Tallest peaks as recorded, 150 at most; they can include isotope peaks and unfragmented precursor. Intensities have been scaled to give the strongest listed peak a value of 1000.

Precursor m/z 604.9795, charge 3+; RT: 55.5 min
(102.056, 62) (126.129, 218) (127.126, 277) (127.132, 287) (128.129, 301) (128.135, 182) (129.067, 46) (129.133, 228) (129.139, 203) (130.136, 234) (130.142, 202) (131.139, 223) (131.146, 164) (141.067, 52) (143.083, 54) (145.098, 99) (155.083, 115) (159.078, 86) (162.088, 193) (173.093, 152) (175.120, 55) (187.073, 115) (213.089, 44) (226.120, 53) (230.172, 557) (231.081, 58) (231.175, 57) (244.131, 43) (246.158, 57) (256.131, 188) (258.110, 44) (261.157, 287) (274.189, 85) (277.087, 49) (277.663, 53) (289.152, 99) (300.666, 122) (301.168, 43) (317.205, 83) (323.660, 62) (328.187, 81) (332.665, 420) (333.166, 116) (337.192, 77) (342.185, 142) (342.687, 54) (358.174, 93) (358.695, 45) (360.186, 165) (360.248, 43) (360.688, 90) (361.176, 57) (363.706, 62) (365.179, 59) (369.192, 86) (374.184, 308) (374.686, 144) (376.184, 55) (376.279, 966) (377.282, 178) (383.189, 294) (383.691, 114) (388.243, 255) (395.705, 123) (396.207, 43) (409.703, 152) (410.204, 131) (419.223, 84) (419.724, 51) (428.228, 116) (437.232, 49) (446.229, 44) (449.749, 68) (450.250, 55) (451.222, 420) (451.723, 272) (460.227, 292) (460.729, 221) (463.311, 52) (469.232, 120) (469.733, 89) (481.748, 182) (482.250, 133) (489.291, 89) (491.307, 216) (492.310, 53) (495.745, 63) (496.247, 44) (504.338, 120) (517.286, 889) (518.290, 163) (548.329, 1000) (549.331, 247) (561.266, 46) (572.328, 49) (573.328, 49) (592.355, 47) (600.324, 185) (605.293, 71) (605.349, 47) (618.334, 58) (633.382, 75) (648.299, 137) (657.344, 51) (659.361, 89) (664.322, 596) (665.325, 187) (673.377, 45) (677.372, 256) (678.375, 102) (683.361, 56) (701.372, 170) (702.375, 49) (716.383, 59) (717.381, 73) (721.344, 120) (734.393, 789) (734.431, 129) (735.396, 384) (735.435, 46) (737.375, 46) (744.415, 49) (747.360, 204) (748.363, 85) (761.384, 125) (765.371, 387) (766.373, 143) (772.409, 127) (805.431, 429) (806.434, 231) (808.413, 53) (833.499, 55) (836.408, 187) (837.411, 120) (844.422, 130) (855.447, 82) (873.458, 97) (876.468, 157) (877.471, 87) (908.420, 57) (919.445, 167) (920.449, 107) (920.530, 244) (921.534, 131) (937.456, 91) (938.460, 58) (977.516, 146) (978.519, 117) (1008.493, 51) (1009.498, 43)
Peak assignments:
376.279  y1+
491.307  y2+
246.158  y2++
548.329  y3+
677.372  y4+
734.393  y5+
805.431  y6+
876.468  y7+
977.516  y8+
317.205  b1+
388.243  b2+
517.286  b3+
664.322  b4+
765.371  b5+
836.408  b6+
937.456  b7+
1008.493  b8+
659.361  y4-H2O+
716.383  y5-H2O+
358.695  y5-H2O++
600.324  b4-CH4SO+
701.372  b5-CH4SO+
747.360  b5-H2O+
772.409  b6-CH4SO+
873.458  b7-CH4SO+
919.445  b7-H2O+
360.248  a2+
489.291  a3+
737.375  a5+
808.413  a6+
129.067  internal AG
143.083  internal AA
145.098  internal TA-CO
155.083  internal TA-H2O
159.078  internal GQ[Deamidated]-CO
173.093  internal TA
187.073  internal GQ[Deamidated]
226.120  internal ATA-H2O
244.131  internal ATA
258.110  internal AGQ[Deamidated]
277.087  internal EM[Oxidation]
102.056  Imm-E
230.172  tag ion
126.129  reporter ion
127.126  reporter ion
127.132  reporter ion
128.129  reporter ion
128.135  reporter ion
129.133  reporter ion
129.139  reporter ion
130.136  reporter ion
130.142  reporter ion
131.139  reporter ion
131.146  reporter ion
231.175  tag ion 13C
377.282  y1+ 13C
492.310  y2+ 13C
518.290  b3+ 13C
549.331  y3+ 13C
665.325  b4+ 13C
678.375  y4+ 13C
702.375  b5-CH4SO+ 13C
735.396  y5+ 13C
748.363  b5-H2O+ 13C
766.373  b5+ 13C
806.434  y6+ 13C
837.411  b6+ 13C
877.471  y7+ 13C
920.449  b7-H2O+ 13C
938.460  b7+ 13C
978.519  y8+ 13C
1009.498  b8+ 13C
Putative IDs:
- [TMT6plex]-SAEM[Oxidation]TATAAGQ[Deamidated]GDK[TMT6plex] [very high, 99%]
Modifications: a TMT 6/10/11-plex tag on the N-terminus, oxidation on M4, deamidation on Q11 and a TMT 6/10/11-plex tag on K14
Formula: C68[13C]8H127N17[15N]2O29S
Precursor mass error: +10.5 ppm
Explained intensity: 62%
From protein: Methyl-accepting chemotaxis sensory transducer (Dhaf_1373, B8G2B1)
Position in protein: 341-354
Taxon: Desulfitobacterium hafniense
Precursor neutral mass: 1811.917 Da

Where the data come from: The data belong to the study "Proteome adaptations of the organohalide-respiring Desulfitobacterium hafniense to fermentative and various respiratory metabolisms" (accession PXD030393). The analysed material came from Desulfitobacterium hafniense DCB-2. Sample conditions: strain: DCB-2; material: cells; extract: OFF-Gel peptide fraction; fraction: 01. The proteins were cleaved with trypsin. Spectra from Orbitrap Fusion Lumos, fragmentation method HCD.